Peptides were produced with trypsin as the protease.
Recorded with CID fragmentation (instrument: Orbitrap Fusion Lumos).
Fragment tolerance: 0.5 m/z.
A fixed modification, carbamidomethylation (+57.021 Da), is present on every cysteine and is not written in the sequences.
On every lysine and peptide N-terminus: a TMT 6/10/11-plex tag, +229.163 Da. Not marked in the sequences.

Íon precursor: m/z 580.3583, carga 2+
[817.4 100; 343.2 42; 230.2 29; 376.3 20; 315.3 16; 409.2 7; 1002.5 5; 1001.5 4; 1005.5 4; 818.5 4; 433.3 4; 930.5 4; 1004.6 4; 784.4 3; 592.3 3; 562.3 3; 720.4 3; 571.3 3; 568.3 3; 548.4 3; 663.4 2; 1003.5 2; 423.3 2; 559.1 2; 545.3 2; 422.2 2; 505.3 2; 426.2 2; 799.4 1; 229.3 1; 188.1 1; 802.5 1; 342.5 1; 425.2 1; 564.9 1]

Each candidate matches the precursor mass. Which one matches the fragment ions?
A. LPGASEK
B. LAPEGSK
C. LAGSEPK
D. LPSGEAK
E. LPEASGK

LPGASEK (A).

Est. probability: 99%
Peak assignments: 315.3 a1, 343.2 b1, 376.3 y1, 409.2 y6^2, 423.3 b2-NH3, 505.3 y2, 568.3 b4, 571.3 precursor-H2O^2, 592.3 y3, 663.4 y4, 720.4 y5, 784.4 b6, 799.4 y6-H2O, 817.4 y6, 818.5 y6 isotope